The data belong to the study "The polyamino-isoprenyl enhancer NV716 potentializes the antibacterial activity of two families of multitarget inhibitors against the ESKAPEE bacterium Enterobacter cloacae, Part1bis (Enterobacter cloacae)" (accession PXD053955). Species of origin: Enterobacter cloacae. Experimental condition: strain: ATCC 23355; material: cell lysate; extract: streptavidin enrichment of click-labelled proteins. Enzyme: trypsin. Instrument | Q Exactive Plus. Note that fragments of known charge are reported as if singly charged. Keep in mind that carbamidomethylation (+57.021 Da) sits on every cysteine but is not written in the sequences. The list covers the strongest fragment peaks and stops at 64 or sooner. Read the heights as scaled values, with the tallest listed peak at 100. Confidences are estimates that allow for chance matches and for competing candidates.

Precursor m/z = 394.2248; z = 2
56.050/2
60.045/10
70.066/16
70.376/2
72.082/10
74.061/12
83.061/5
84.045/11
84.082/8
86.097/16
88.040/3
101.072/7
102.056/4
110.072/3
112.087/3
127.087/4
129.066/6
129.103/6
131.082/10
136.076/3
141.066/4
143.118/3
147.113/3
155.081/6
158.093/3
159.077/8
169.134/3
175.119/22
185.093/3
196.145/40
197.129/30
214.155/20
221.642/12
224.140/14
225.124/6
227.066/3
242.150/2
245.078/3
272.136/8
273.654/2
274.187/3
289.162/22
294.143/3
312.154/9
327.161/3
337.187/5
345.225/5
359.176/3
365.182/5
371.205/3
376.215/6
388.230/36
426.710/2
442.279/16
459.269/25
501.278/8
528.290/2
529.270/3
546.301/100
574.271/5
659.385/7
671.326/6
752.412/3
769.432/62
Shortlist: {"QLSAVNR": "99%"}
Mass error: +0.3 ppm
Explained intensity: 53%
Backbone bonds with an ion: 6 of 6
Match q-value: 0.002
From protein: RNA polymerase-associated protein RapA (rapA, A0A3R8Z3N8)
Neutral mass: 786.435 Da
Stretches of unproven order: none
Fragment assignments: y5 at 546.301; y3 at 388.230; y4 at 459.269; y1 at 175.119; y2 at 289.162; a2 at 214.155; Imm-L/I at 86.097; b2-H2O at 224.140; Imm-Q-NH3 at 84.045; Imm-V at 72.082; int(SA-CO) at 131.082; Imm-S at 60.045; b3-NH3 at 312.154; y2-NH3 at 272.136; int(SA) at 159.077; y6 at 659.385; a1 at 101.072; b2-NH3 at 225.124; int(SA-H2O) at 141.066; Imm-R-NH3 at 112.087; y5-NH3 at 529.270; y3-NH3 at 371.205; y1-NH3 at 158.093; b2 at 242.150; y5++ at 273.654; y5-H2O at 528.290